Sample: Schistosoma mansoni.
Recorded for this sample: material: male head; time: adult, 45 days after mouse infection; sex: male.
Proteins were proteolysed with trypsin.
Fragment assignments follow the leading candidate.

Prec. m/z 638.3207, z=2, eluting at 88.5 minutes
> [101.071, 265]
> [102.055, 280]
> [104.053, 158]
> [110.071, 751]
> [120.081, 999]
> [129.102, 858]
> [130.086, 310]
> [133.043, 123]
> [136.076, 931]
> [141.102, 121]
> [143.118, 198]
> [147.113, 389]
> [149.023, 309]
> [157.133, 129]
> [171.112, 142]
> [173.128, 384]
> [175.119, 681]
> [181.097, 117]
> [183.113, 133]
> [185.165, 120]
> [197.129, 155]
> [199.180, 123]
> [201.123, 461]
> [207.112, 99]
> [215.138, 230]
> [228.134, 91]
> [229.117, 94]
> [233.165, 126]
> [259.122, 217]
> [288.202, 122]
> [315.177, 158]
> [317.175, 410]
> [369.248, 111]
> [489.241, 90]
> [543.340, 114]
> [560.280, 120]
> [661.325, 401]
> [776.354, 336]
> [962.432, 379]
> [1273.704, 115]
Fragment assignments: {"175.119": "y1", "489.241": "y4", "560.280": "y5", "661.325": "y6", "776.354": "y7", "962.432": "y8", "201.123": "b2", "183.113": "b2-H2O", "173.128": "a2", "101.071": "Q immonium", "102.055": "E immonium"}
Top hit: LSIWDTAGQER 0.99
Molecular formula: C55H86N16O19
Monoisotopic mass: 1274.6255 Da
Matched intensity: 31%
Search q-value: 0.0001
Species: Schistosoma mansoni
Neutral mass: 1274.627 Da